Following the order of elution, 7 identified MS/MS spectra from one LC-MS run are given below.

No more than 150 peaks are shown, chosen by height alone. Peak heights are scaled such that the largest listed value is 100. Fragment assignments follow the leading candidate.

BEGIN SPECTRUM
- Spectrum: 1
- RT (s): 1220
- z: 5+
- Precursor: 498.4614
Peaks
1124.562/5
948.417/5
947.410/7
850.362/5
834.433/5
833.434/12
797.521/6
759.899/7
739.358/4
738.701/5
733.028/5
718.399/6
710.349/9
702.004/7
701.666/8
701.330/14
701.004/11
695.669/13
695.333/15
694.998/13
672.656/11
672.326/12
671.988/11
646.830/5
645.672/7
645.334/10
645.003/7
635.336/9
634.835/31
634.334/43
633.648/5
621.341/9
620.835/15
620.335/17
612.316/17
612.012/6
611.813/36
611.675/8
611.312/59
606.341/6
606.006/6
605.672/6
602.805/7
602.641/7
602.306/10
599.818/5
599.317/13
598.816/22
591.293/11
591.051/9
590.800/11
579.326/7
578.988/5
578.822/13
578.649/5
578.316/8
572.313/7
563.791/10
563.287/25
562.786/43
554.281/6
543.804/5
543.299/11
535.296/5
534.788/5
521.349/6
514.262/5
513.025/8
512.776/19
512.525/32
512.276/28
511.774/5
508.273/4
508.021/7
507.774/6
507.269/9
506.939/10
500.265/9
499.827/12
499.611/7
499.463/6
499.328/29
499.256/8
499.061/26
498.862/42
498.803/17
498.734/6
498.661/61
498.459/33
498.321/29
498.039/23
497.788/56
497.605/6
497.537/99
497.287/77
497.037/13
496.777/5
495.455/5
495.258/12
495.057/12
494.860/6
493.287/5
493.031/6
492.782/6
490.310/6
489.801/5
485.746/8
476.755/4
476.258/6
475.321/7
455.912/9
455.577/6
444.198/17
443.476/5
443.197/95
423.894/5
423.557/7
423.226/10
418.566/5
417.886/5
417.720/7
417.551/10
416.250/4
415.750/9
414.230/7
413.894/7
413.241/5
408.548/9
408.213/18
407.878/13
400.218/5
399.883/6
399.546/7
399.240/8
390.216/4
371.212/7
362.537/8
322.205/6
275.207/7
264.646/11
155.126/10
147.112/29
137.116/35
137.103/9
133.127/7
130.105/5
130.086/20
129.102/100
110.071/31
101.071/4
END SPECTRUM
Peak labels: 147.11 y1; 275.21 y2; 475.32 y4; 718.40 y6; 833.43 y7; 485.75 y8^2; 514.26 y9^2; 1124.56 y10; 562.79 y10^2; 611.31 y11^2; 407.88 y11^3; 646.83 y12^2; 602.31 y16^3; 645.00 y17^3; 443.20 b4; 534.79 b9^2; 598.82 b10^2; 399.55 b10^3; 634.33 b11^2; 423.23 b11^3; 455.58 b12^3; 759.90 b14^2; 506.94 b14^3; 633.65 b17^3; 671.99 b18^3; 701.00 b19^3; 738.70 b20^3; 129.10 y1-H2O; 130.09 y1-NH3; 408.21 y7-H2O^2; 494.86 prec-H2O^5; 495.06 prec-NH3^5; 498.46 prec^5; 499.26 RNDL internal; 101.07 Imm-Q; 110.07 Imm-H; 130.11 y1-H2O+i; 399.88 b10^3+i; 400.22 b10^3+2i; 423.56 b11^3+i; 423.89 b11^3+2i; 444.20 b4+i; 455.91 b12^3+i; 495.26 prec-NH3^5+i; 495.46 prec-NH3^5+2i; 498.66 prec^5+i; 498.86 prec^5+2i; 499.06 prec^5+3i; 507.27 b14^3+i; 563.29 y10^2+i; 563.79 y10^2+2i; 599.32 b10^2+i; 599.82 b10^2+2i; 602.64 y16^3+i; 611.81 y11^2+i; 612.32 y11^2+2i; 634.84 b11^2+i; 635.34 b11^2+2i; 645.33 y17^3+i; 645.67 y17^3+2i; 672.33 b18^3+i; 672.66 b18^3+2i; 834.43 y7+i
Proposed peptide: GRNDLKRPMQAPPGHDQDSLKK
Estimated confidence: almost certain, 99%

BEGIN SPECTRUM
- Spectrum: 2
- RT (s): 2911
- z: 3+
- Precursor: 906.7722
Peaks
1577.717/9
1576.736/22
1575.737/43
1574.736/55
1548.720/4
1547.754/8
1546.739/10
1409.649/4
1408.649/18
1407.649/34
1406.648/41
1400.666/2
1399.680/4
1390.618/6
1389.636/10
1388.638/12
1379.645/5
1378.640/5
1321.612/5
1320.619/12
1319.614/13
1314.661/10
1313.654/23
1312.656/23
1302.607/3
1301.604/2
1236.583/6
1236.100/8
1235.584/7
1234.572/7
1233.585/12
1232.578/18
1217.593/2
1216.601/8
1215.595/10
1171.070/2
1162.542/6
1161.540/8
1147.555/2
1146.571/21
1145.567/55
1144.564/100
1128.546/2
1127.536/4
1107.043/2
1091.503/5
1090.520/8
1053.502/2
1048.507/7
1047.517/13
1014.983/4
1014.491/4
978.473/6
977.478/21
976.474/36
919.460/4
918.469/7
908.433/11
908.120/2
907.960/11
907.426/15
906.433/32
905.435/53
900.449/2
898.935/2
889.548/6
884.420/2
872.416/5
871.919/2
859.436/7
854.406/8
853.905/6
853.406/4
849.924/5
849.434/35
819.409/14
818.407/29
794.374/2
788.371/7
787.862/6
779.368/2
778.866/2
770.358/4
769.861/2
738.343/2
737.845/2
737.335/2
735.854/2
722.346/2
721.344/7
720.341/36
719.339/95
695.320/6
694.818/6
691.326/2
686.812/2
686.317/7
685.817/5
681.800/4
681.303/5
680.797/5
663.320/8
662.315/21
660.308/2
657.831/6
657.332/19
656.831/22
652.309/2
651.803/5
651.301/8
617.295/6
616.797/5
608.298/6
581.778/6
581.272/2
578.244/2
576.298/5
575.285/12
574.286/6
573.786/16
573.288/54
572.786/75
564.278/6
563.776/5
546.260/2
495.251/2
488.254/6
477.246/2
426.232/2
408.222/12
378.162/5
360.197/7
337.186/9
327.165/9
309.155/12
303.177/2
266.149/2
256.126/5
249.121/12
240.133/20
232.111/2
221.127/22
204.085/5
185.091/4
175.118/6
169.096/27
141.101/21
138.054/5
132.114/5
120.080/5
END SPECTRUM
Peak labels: 175.12 y1; 303.18 y3; 360.20 y4; 488.25 y5; 575.29 y6; 662.32 y7; 719.34 y8; 818.41 y9; 976.47 y11; 1047.52 y12; 1144.56 y13; 572.79 y13^2; 1215.60 y14; 608.30 y14^2; 1312.66 y15; 656.83 y15^2; 1399.68 y16; 872.42 y20^2; 1014.49 y23^2; 1171.07 y26^2; 1235.58 y27^2; 249.12 b2; 378.16 b3; 578.24 b5; 691.33 b6; 918.47 b8; 1090.52 b10; 1161.54 b11; 581.27 b11^2; 1232.58 b12; 616.80 b12^2; 1319.61 b13; 660.31 b13^2; 1406.65 b14; 1574.74 b16; 787.86 b16^2; 871.92 b18^2; 1127.54 y13-NH3; 563.78 y13-H2O^2; 564.28 y13-NH3^2; 900.45 b8-H2O; 1301.60 b13-H2O; 1302.61 b13-NH3; 651.30 b13-H2O^2; 1388.64 b14-H2O; 694.82 b14-H2O^2; 695.32 b14-NH3^2; 778.87 b16-H2O^2; 898.94 b19-NH3^2; 221.13 a2; 1546.74 a16; 141.10 PA-CO internal; 169.10 PA internal; 185.09 SP internal; 240.13 APA internal; 256.13 SPA internal; 266.15 PAP internal; 327.17 PAAS internal; 337.19 PAPA internal; 408.22 PAPAA internal; 426.23 PAASV internal; 495.25 PAPAAS internal; 120.08 Imm-F; 573.29 y13^2+i; 573.79 y13^2+2i; 574.29 y13^2+3i; 617.30 b12^2+i; 651.80 b13-H2O^2+i; 652.31 b13-H2O^2+2i; 657.33 y15^2+i; 657.83 y15^2+2i; 663.32 y7+i; 720.34 y8+i; 721.34 y8+2i; 722.35 y8+3i; 779.37 b16-H2O^2+i; 788.37 b16^2+i; 819.41 y9+i; 977.48 y11+i; 1014.98 y23^2+i; 1128.55 y13-NH3+i; 1145.57 y13+i; 1146.57 y13+2i; 1162.54 b11+i; 1216.60 y14+i; 1233.59 b12+i; 1313.65 y15+i; 1314.66 y15+2i; 1320.62 b13+i; 1321.61 b13+2i; 1389.64 b14-H2O+i; 1407.65 b14+i; 1408.65 b14+2i; 1409.65 b14+3i; 1547.75 a16+i; 1575.74 b16+i; 1576.74 b16+2i
Proposed peptide: TFEEALARGDAASSPAPAASVGSSQGGAR
Estimated confidence: almost certain, 99%

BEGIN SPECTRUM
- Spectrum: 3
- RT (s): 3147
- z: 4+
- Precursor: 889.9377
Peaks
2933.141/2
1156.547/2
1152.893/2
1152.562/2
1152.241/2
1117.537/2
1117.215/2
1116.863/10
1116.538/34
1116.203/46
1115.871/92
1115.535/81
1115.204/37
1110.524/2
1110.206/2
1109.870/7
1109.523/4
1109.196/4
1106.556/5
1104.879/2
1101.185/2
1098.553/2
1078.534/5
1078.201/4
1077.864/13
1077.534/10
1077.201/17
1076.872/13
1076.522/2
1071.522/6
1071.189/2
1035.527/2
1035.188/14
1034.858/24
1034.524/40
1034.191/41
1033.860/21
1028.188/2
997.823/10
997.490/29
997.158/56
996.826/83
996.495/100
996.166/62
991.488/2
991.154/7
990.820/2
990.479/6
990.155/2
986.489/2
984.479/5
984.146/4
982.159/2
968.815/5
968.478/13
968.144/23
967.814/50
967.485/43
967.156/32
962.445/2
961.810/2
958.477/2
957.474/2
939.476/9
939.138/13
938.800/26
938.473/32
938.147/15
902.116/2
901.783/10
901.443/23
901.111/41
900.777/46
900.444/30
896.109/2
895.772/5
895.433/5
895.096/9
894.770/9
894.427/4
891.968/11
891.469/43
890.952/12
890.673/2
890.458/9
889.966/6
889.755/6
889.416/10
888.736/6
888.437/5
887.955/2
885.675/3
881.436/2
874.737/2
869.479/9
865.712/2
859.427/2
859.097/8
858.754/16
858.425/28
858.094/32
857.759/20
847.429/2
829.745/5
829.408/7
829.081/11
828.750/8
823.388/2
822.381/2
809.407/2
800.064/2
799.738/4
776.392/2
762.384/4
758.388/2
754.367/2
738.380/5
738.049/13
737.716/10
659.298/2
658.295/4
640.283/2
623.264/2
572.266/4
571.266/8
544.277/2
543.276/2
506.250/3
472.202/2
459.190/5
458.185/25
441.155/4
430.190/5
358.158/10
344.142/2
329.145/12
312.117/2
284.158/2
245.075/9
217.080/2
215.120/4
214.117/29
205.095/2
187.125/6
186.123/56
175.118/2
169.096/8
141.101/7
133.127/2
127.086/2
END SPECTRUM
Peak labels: 175.12 y1; 869.48 y9; 737.72 y22^3; 799.74 y24^3; 828.75 y25^3; 857.76 y26^3; 900.44 y27^3; 938.15 y28^3; 967.16 y29^3; 996.17 y30^3; 1033.86 y31^3; 1076.87 y32^3; 1115.20 y33^3; 214.12 b2; 329.15 b3; 458.19 b4; 571.27 b5; 658.30 b6; 986.49 b9; 312.12 b3-NH3; 441.16 b4-NH3; 640.28 b6-H2O; 186.12 a2; 430.19 a4; 543.28 a5; 958.48 a9; 885.68 prec-NH3^4; 141.10 PA-CO internal; 169.10 PA internal; 217.08 DT internal; 245.08 DE internal; 344.14 VDE internal; 358.16 DEL internal; 187.13 a2+i; 215.12 b2+i; 459.19 b4+i; 544.28 a5+i; 572.27 b5+i; 659.30 b6+i; 738.05 y22^3+i; 738.38 y22^3+2i; 829.08 y25^3+i; 829.41 y25^3+2i; 829.75 y25^3+3i; 858.09 y26^3+i; 858.43 y26^3+2i; 858.75 y26^3+3i; 900.78 y27^3+i; 901.11 y27^3+2i; 901.44 y27^3+3i; 967.49 y29^3+i; 967.81 y29^3+2i; 968.14 y29^3+3i; 996.50 y30^3+i; 996.83 y30^3+2i; 997.16 y30^3+3i; 1034.19 y31^3+i; 1034.52 y31^3+2i; 1034.86 y31^3+3i; 1077.20 y32^3+i; 1077.53 y32^3+2i; 1077.86 y32^3+3i; 1115.54 y33^3+i; 1115.87 y33^3+2i; 1116.20 y33^3+3i
Proposed peptide: NVDELSSLQSSADTSSSRPGSRVPTEPPATSVAAR
Estimated confidence: highly likely, 90%

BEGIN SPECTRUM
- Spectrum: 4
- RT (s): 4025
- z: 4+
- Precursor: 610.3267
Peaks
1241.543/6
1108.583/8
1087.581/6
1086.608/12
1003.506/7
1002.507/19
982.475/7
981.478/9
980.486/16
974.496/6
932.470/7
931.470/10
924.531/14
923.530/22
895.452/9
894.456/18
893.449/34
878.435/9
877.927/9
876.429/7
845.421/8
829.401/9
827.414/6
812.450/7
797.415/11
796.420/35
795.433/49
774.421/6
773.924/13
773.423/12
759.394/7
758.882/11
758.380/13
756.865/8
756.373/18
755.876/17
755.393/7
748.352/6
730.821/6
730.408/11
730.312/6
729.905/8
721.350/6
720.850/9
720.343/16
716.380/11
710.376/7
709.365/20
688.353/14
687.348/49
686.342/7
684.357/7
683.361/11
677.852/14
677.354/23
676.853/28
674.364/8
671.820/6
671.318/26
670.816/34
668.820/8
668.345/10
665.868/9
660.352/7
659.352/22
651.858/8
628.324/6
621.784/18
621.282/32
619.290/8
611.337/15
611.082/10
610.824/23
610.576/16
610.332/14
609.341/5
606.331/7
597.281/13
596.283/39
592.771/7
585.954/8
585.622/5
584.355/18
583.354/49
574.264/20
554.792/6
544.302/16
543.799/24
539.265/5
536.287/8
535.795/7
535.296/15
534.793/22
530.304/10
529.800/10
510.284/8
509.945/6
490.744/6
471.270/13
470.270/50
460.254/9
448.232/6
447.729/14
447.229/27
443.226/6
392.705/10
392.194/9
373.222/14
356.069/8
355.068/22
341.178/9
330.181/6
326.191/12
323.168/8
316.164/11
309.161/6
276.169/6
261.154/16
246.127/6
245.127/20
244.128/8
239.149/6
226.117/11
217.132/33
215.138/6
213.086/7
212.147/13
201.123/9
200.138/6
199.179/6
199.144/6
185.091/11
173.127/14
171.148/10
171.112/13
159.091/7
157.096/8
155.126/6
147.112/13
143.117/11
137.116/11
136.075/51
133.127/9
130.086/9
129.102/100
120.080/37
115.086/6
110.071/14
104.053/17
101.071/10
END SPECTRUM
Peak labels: 147.11 y1; 261.15 y2; 392.19 y3; 539.27 y4; 596.28 y5; 709.37 y6; 893.45 y8; 447.23 y8^2; 980.49 y9; 490.74 y9^2; 1108.58 y10; 554.79 y10^2; 628.32 y11^2; 676.85 y12^2; 758.38 y13^2; 470.27 b4; 583.35 b5; 795.43 b7; 923.53 b8; 543.80 b9^2; 729.91 b12^2; 773.42 b13^2; 129.10 y1-H2O; 130.09 y1-NH3; 244.13 y2-NH3; 876.43 y8-NH3; 668.35 y12-NH3^2; 239.15 b2-NH3; 120.08 b2-NH3^2; 534.79 b9-H2O^2; 143.12 IG-CO internal; 157.10 SP-CO internal; 171.11 IG internal; 173.13 SI-CO internal; 185.09 SP internal; 201.12 SI internal; 213.09 PD internal; 217.13 PF-CO internal; 245.13 PF internal; 276.17 FK internal; 341.18 PDK internal; 373.22 PFK internal; 460.25 PFKS internal; 536.29 KYPF internal; 104.05 Imm-M; 136.08 Imm-Y; 447.73 y8^2+i; 448.23 y8^2+2i; 471.27 b4+i; 535.30 b9-H2O^2+i; 535.80 b9-H2O^2+2i; 544.30 b9^2+i; 584.36 b5+i; 597.28 y5+i; 677.35 y12^2+i; 677.85 y12^2+2i; 730.41 b12^2+i; 758.88 y13^2+i; 773.92 b13^2+i; 774.42 b13^2+2i; 894.46 y8+i; 895.45 y8+2i; 924.53 b8+i
Proposed peptide: VRVDLPDKYPFKSPSIGFMNK
Estimated confidence: almost certain, 99%

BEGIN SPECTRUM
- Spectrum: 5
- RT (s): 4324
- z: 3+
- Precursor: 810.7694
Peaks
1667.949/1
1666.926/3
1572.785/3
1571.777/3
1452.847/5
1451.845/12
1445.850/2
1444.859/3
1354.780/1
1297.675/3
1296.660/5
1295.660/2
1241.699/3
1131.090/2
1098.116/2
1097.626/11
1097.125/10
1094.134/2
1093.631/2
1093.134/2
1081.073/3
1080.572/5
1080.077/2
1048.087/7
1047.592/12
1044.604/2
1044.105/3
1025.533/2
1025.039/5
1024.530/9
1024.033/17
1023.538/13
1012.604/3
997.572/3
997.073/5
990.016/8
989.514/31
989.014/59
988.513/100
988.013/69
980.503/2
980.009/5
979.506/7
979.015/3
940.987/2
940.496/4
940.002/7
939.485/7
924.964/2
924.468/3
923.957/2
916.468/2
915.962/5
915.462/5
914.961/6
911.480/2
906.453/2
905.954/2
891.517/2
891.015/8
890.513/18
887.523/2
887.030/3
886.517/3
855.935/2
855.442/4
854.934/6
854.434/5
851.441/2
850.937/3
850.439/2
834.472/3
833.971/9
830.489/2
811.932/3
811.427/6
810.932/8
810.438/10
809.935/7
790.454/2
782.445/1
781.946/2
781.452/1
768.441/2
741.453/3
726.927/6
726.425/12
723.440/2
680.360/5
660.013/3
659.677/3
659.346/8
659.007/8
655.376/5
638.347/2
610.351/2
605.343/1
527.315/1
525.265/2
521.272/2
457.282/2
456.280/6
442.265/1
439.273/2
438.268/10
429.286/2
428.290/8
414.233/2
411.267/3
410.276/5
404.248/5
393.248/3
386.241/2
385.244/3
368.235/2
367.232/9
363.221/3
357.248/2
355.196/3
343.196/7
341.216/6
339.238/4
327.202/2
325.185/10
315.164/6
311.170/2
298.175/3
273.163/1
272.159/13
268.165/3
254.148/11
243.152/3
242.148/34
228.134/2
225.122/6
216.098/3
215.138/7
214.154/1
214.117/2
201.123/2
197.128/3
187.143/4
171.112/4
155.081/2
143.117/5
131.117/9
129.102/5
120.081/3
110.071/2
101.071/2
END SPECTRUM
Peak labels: 404.25 y3; 680.36 y5; 854.43 y15^2; 939.49 y17^2; 988.01 y18^2; 1023.54 y19^2; 1080.08 y20^2; 171.11 b2; 272.16 b3; 385.24 b4; 456.28 b5; 610.35 b7; 723.44 b8; 129.10 y1-H2O; 386.24 y3-H2O; 979.02 y18-H2O^2; 979.51 y18-NH3^2; 254.15 b3-H2O; 367.23 b4-H2O; 438.27 b5-H2O; 143.12 a2; 357.25 a4; 268.17 PGL internal; 298.18 LSP internal; 355.20 PGLS internal; 120.08 Imm-F; 273.16 b3+i; 368.24 b4-H2O+i; 439.27 b5-H2O+i; 457.28 b5+i; 854.93 y15^2+i; 855.44 y15^2+2i; 980.01 y18-NH3^2+i; 980.50 y18-NH3^2+2i; 988.51 y18^2+i; 989.01 y18^2+2i; 989.51 y18^2+3i; 1024.03 y19^2+i; 1024.53 y19^2+2i; 1025.04 y19^2+3i; 1080.57 y20^2+i; 1081.07 y20^2+2i
Proposed peptide: GLTLAPGLSPARPLFGSDFEKEK
Estimated confidence: highly likely, 90%

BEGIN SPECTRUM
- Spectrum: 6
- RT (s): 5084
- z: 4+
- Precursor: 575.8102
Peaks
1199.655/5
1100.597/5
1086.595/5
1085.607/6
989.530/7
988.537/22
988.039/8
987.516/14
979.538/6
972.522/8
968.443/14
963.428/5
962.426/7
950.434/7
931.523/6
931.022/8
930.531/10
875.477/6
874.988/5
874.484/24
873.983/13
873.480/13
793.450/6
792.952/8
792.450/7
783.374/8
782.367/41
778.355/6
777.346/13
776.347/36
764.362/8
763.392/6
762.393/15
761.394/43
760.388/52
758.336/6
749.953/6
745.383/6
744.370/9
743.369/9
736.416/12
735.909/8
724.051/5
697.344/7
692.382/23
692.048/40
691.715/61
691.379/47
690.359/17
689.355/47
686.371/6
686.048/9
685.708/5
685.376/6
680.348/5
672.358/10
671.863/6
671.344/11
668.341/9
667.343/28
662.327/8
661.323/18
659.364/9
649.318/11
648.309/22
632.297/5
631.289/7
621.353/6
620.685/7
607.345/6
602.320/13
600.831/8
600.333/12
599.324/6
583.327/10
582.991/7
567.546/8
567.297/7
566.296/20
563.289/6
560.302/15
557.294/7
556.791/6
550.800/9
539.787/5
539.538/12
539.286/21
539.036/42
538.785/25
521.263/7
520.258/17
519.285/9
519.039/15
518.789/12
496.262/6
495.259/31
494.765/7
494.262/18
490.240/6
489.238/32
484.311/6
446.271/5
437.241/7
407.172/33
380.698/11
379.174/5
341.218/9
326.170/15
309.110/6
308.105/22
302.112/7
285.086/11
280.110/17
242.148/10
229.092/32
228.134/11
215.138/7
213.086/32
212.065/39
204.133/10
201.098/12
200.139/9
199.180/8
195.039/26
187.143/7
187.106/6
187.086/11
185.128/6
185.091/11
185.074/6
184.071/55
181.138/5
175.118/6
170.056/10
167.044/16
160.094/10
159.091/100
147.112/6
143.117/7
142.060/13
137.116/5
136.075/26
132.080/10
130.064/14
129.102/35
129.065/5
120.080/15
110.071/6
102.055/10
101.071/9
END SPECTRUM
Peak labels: 147.11 y1; 204.13 y2; 446.27 y4; 560.30 y5; 689.36 y6; 760.39 y7; 380.70 y7^2; 873.48 y8; 437.24 y8^2; 987.52 y9; 494.26 y9^2; 1100.60 y10; 550.80 y10^2; 607.35 y11^2; 671.86 y12^2; 735.91 y13^2; 792.45 y14^2; 582.99 y15^3; 930.53 y16^2; 620.69 y16^3; 988.04 y17^2; 691.38 y18^3; 518.79 y18^4; 229.09 b2; 129.10 y1-H2O; 187.11 y2-NH3; 671.34 y6-H2O; 743.37 y7-NH3; 979.54 y17-NH3^2; 212.07 b2-NH3; 201.10 a2; 326.17 PDL internal; 341.22 LLN internal; 484.31 LKEL internal; 102.06 Imm-E; 136.08 Imm-Y; 494.77 y9^2+i; 519.04 y18^4+i; 519.29 y18^4+2i; 583.33 y15^3+i; 690.36 y6+i; 691.72 y18^3+i; 692.05 y18^3+2i; 692.38 y18^3+3i; 736.42 y13^2+i; 792.95 y14^2+i; 793.45 y14^2+2i
Proposed peptide: NNPDLYLKELLNLAENNKGK
Estimated confidence: almost certain, 99%
Further peaks fit a co-eluting peptide: C[Carbamidomethyl]FVLQLWDTAGQER (3+), giving 175.12 y1; 308.11 b2; 407.17 b3; 489.24 y4; 520.26 b4; 648.31 b5; 661.32 y6; 761.39 b6; 776.35 y7; 962.43 y8

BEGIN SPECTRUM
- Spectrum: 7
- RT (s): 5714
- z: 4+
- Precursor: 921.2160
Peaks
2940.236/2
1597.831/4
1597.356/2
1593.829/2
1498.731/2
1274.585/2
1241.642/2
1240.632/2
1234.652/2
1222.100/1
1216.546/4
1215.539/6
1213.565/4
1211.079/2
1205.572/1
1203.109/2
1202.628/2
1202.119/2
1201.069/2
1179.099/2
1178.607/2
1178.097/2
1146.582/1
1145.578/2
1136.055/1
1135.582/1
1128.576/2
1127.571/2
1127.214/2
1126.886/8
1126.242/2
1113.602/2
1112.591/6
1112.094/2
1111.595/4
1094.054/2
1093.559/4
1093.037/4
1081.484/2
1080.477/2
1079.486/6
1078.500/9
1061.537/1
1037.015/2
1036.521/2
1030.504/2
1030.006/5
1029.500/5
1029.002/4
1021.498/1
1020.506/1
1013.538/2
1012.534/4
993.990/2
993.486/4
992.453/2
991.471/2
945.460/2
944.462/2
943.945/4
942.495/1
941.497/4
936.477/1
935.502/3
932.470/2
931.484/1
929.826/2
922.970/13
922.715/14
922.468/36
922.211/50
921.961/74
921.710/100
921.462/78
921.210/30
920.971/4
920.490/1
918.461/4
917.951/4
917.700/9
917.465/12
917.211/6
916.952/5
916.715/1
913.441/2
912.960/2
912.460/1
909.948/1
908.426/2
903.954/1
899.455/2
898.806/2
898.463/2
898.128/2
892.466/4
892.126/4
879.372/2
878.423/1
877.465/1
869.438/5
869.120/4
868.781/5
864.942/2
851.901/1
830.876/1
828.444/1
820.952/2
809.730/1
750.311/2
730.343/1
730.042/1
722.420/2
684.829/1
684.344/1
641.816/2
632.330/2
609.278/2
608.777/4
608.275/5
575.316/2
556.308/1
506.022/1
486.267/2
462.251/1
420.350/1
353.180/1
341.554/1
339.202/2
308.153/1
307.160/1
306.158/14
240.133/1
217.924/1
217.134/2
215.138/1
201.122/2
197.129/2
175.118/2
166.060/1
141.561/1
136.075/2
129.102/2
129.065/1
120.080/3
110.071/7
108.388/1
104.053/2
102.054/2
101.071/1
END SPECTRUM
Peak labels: 175.12 y1; 306.16 y2; 750.31 y6; 991.47 y8; 1078.50 y9; 1215.54 y10; 608.28 y10^2; 730.34 y12^2; 1029.00 y17^2; 1093.04 y18^2; 941.50 b9; 1012.53 b10; 1111.60 b11; 556.31 b11^2; 1240.63 b12; 868.78 b23^3; 935.50 b25^3; 1126.24 b30^3; 1020.51 y17-NH3^2; 462.25 b9-H2O^2; 869.44 b16-NH3^2; 201.12 a2; 916.72 prec-H2O^4; 916.95 prec-NH3^4; 921.21 prec^4; 101.07 Imm-Q; 102.05 Imm-E; 104.05 Imm-M; 110.07 Imm-H; 307.16 y2+i; 608.78 y10^2+i; 609.28 y10^2+2i; 869.12 b23^3+i; 917.21 prec-NH3^4+i; 917.47 prec-NH3^4+2i; 921.46 prec^4+i; 921.71 prec^4+2i; 921.96 prec^4+3i; 942.50 b9+i; 1013.54 b10+i; 1029.50 y17^2+i; 1030.01 y17^2+2i; 1030.50 y17^2+3i; 1216.55 y10+i; 1241.64 b12+i
Proposed peptide: VEALREAATAVEQEKEILLEMIHSIQNSQDMR
Estimated confidence: highly likely, 90%

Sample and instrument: Sample: Homo sapiens. Experimental condition: extract: whole proteome; method: triplex SILAC (light/medium/heavy), basic reversed-phase fractionation, Q Exactive; silac mix: light lenalidomide 1 uM, medium lenalidomide 10 uM, heavy DMSO; fraction: 23. Enzyme used for proteolysis: trypsin. Tandem mass spectra were obtained by HCD.